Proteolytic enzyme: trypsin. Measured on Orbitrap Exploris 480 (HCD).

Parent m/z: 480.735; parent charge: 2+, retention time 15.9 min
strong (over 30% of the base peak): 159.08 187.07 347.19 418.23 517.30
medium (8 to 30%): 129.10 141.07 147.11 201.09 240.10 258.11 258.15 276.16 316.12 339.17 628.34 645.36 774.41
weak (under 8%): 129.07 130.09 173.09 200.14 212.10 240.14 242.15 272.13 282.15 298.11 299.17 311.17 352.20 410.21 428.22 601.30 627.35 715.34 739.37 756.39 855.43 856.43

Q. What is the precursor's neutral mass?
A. M = (m/z − 1.00728) × 2 = 959.455 Da.

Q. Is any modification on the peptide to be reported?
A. The answer is no.

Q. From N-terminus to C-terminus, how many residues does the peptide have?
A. Residue count: 9.

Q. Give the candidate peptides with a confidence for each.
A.
1. DAEQVAAEK 0.99

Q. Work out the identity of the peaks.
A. 129.10 = y1-H2O, 130.09 = y1-NH3, 147.11 = y1, 159.08 = a2, 173.09 = int. AE-CO, 187.07 = b2, 201.09 = int. AE, 240.10 = int. EQ-H2O, 242.15 = int. VAA, 258.11 = int. EQ, 258.15 = y2-H2O, 272.13 = int. AAE, 276.16 = y2, 298.11 = b3-H2O, 299.17 = int. QVA, 316.12 = b3, 347.19 = y3, 418.23 = y4, 428.22 = int. AEQV, 517.30 = y5, 627.35 = y6-H2O, 628.34 = y6-NH3, 645.36 = y6, 756.39 = y7-H2O, 774.41 = y7

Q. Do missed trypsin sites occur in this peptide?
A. There are none.

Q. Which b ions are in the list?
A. b2 and b3.

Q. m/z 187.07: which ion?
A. m/z 187.07, ion b2, the first 2 residues (DA), charge 1+.